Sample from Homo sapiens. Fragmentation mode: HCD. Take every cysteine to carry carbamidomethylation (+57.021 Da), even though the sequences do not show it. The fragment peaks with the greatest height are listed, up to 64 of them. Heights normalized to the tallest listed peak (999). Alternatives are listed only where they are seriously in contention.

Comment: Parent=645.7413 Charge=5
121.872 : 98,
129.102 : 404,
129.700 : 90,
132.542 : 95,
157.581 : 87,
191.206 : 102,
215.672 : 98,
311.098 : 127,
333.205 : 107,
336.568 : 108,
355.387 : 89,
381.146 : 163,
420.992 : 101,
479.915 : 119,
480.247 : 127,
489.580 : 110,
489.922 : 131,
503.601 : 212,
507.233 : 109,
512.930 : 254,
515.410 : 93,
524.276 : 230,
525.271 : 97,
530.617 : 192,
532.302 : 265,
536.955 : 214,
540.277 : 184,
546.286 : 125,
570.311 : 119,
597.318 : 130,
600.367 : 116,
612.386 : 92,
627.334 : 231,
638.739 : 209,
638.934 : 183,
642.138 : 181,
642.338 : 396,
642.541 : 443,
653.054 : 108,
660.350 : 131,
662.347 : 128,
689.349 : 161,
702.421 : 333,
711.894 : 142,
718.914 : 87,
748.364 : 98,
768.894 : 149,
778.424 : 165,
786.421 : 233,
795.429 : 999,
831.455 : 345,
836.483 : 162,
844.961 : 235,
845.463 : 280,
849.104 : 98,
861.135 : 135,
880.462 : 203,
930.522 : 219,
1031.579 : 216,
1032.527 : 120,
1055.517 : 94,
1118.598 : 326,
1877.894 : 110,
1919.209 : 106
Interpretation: ENHSGKLGATAEKAAAVGTANKSTVEGIQASVK
Conf.: fairly high, 90%
Modifications: none; Formula: C135H230N42O49; Calculated monoisotopic mass: 3223.6797 Da; Precursor error: -3.0 ppm; From protein: Vinculin (VCL, P18206); Residues: 634-666; Protein's organism: Homo sapiens; Neutral mass: 3223.670 Da; Order not fixed by the main ion series: E1-H3, S4-K13, G18-K22, G27-I28, Q29-K33
Labelled peaks: [(532.30, "y(5)"), (702.42, "y(7)"), (831.46, "y(8)"), (930.52, "y(9)"), (1031.58, "y(10)"), (1118.60, "y(11)"), (795.43, "y(16) 2+"), (530.62, "y(16) 3+"), (844.96, "y(17) 2+"), (381.15, "b(3)"), (662.35, "b(13) 2+"), (768.89, "b(16) 2+"), (512.93, "b(16) 3+"), (129.10, "y(1)-H2O"), (786.42, "y(16)-H2O 2+"), (748.36, "b(7)-H2O"), (689.35, "b(14)-NH3 2+"), (642.14, "p-H2O 5+"), (642.34, "p-NH3 5+"), (642.54, "p-NH3 5+ 13C"), (845.46, "y(17) 2+ 13C")]